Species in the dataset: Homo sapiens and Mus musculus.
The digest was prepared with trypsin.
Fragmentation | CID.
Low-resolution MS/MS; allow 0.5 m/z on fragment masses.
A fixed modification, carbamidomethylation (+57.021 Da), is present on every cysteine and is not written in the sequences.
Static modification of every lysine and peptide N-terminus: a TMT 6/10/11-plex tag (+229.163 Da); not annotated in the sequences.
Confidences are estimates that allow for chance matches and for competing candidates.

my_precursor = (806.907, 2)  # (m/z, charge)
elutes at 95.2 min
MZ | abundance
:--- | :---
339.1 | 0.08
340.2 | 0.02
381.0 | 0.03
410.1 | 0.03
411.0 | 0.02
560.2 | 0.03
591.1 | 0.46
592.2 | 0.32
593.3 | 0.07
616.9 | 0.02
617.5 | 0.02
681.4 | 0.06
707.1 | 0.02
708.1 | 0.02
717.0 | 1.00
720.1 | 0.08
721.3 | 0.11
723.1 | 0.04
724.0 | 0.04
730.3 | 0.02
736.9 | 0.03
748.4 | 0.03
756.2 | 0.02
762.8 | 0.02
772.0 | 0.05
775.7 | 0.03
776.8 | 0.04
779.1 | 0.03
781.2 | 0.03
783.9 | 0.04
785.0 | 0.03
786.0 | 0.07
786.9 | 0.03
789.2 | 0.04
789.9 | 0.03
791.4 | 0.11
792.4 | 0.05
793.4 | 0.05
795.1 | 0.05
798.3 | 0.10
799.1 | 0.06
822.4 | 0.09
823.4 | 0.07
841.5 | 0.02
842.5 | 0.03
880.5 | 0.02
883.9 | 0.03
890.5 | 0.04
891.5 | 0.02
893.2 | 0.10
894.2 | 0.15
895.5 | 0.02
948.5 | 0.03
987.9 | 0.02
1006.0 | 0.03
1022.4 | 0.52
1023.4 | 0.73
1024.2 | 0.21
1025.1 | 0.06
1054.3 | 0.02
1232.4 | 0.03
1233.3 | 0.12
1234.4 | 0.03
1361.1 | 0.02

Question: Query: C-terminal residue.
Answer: Tyrosine, i.e. Y.

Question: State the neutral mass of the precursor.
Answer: Neutral mass: 1611.799 Da; formula: (m/z − 1.00728) × 2.

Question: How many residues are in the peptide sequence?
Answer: 12 residues.

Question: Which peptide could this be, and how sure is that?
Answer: NSEYVAEPIQAY
Confidence: 99%

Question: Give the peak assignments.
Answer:
* 381.0 = y3
* 591.1 = y5
* 720.1 = y6
* 791.4 = y7
* 560.2 = b3
* 723.1 = b4
* 822.4 = b5
* 893.2 = b6
* 1022.4 = b7
* 1232.4 = b9
* 792.4 = y7 iso1

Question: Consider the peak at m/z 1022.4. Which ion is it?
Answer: The peak at m/z 1022.4 comes from b7, that is, the first 7 residues (NSEYVAE), charge 1+.

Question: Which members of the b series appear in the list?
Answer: b3, b4, b5, b6, b7 and b9.